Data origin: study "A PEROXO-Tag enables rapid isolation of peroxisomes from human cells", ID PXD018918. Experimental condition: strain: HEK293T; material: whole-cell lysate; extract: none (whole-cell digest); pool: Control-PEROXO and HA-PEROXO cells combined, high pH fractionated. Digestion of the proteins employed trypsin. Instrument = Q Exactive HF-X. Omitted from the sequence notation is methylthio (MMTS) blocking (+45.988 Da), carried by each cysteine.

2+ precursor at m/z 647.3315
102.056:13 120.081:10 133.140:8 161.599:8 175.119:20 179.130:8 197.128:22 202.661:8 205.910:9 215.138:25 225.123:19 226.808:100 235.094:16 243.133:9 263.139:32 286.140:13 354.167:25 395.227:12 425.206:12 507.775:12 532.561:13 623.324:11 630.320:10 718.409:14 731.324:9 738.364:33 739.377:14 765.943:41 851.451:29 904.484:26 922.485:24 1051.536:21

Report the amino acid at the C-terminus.
Lysine, written K.

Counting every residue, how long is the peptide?
The peptide is 11 residues long.

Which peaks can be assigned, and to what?
395.23,y3
738.36,y6
851.45,y7
922.49,y8
1051.54,y9
243.13,b2
225.12,b2-18
354.17,b3-18
425.21,b4-18
102.06,a1
215.14,a2
120.08,Imm-F

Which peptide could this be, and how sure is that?
ELEALDEVFTK
Confidence: 99%

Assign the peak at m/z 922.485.
m/z 922.485 is assigned as y8, that is, the last 8 residues (ALDEVFTK), charge 1+.

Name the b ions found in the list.
b2.